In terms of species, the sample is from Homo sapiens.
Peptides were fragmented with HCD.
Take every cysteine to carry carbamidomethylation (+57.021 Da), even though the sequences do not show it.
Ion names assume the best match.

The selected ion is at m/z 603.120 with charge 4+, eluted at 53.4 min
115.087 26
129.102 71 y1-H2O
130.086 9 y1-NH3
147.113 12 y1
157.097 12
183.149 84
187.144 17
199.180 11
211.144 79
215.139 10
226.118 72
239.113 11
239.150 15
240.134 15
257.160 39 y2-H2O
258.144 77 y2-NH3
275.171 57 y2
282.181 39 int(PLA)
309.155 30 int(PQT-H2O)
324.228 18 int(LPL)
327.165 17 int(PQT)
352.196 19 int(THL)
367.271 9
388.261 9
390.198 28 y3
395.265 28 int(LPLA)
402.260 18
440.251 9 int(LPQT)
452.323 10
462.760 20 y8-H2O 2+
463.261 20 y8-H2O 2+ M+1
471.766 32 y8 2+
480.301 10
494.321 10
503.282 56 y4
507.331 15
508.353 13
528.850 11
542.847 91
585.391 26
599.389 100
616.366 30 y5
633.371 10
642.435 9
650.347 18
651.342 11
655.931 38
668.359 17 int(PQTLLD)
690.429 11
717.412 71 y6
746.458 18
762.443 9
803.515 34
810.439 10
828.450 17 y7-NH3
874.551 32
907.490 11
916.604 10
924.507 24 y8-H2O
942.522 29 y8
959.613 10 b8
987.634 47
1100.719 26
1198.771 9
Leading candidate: PRLLKTHLPLALLPQTLLDQK isolated at M+1 (90%)
Formula: C112H194N30O28; Theoretical neutral mass: 2407.4679 Da; Explained intensity: 44%; Bond coverage: 8 of 20; Precursor neutral mass: 2408.451 Da (M+1 peak); Order taken from the database: P1-L8, P9-L13, P14-Q15